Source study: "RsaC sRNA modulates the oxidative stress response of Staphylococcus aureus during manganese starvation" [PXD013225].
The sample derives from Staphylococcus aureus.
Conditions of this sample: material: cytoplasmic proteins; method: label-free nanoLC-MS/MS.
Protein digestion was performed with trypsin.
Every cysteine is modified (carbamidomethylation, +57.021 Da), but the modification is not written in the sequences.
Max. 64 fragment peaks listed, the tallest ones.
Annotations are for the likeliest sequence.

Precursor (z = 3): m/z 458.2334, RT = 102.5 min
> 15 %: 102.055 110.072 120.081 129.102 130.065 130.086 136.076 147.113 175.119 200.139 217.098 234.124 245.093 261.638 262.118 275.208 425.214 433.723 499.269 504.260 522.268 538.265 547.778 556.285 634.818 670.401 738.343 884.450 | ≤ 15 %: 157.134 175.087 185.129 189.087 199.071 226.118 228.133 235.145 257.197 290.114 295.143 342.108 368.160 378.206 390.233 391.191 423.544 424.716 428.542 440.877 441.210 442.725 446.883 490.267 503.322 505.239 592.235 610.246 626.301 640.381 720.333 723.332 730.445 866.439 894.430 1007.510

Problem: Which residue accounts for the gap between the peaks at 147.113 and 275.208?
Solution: Gap of 128.095 observed, consistent with residue mass 128.095 for lysine (K).

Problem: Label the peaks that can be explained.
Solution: 147.113 [y1 +K]; 275.208 [y2 +K]; 390.233 [y3 +D]; 503.322 [y4 +I]; 640.381 [y5 +H]; 378.206 [y6(2+) +D]; 884.450 [y7 +E]; 442.725 [y7(2+)]; 499.269 [y8(2+) +I]; 556.285 [y9(2+) +N]; 262.118 [b2 +NF]; 129.102 [y1-18]; 130.086 [y1-17]; 257.197 [y2-18]; 866.439 [y7-18]; 433.723 [y7-18(2+)]; 490.267 [y8-18(2+)]; 547.778 [y9-17(2+)]; 245.093 [b2-17]; 234.124 [a2]; 102.055 [Imm-E]; 110.072 [Imm-H]; 120.081 [Imm-F]

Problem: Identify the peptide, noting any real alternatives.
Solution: NFNIEDHIDKK [secure, 99%]

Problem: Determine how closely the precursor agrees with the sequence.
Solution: m/z calculated: 458.2334. Resulting error: +0.1 ppm.

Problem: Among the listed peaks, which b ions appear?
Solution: b2.

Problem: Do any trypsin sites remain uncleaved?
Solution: Cleavage was missed after K10, for a total of 1.

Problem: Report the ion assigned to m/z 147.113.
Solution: What appears at m/z 147.113 is y1, namely the last residue (K), charge 1+.